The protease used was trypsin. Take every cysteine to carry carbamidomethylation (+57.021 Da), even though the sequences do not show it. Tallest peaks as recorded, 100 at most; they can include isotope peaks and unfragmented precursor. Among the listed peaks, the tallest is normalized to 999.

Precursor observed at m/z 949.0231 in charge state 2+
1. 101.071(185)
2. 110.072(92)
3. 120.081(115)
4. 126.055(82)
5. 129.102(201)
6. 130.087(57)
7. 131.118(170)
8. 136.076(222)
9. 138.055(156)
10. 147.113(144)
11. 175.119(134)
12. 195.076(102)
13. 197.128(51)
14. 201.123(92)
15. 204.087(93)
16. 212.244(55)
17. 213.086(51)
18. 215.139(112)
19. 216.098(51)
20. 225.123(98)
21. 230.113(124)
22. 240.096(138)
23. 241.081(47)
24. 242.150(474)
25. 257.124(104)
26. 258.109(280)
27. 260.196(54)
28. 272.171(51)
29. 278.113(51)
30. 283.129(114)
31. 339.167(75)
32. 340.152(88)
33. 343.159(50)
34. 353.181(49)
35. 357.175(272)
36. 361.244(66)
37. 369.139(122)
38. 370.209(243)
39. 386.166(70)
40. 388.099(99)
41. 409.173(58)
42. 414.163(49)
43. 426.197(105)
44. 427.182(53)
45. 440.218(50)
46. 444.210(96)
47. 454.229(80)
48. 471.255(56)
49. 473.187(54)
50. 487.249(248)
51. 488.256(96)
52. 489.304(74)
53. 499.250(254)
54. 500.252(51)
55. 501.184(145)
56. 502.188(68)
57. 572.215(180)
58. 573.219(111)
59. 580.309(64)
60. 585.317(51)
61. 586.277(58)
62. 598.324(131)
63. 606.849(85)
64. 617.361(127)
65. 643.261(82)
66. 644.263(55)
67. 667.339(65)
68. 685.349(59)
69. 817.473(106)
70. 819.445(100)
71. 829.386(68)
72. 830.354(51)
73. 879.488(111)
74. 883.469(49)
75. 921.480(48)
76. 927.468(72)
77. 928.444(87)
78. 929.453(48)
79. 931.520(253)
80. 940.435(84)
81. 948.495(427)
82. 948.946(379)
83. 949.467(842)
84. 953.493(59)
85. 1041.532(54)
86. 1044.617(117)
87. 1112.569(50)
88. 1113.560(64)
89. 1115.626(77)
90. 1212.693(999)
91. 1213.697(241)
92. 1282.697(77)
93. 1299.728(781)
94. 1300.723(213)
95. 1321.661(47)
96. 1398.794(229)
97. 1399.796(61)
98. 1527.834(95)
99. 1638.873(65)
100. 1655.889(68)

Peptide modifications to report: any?
None.

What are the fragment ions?
imm. Q at 101.071, y1-H2O at 129.102, y1-NH3 at 130.087, y1 at 147.113, int. TL-H2O at 197.128, int. SL at 201.123, int. TL at 215.139, b2-NH3 at 225.123, int. QT at 230.113, int. QE-H2O at 240.096, b2 at 242.150, int. QQ at 257.124, int. QE at 258.109, y2 at 260.196, int. QEV-H2O at 339.167, b3-NH3 at 353.181, int. QEV at 357.175, y3 at 361.244, b3 at 370.209, int. QQE at 386.166, int. QEVS at 444.210, a4 at 471.255, y4 at 489.304, b4 at 499.250, b4 isotope at 500.252, b5-H2O at 580.309, b5 at 598.324, y11²⁺ at 606.849, y5 at 617.361, b6-H2O at 667.339, b6 at 685.349, y7 at 817.473, y15-H2O²⁺ at 819.445, y16-H2O²⁺ at 883.469, y8 at 931.520, y11 at 1212.693, y11 isotope at 1213.697, y12-NH3 at 1282.697, y12 at 1299.728, y12 isotope at 1300.723, y13 at 1398.794, y13 isotope at 1399.796, y14 at 1527.834, y15-NH3 at 1638.873, y15 at 1655.889

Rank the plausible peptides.
LQQEVSPALNSLQQTLK (prob. 0.99)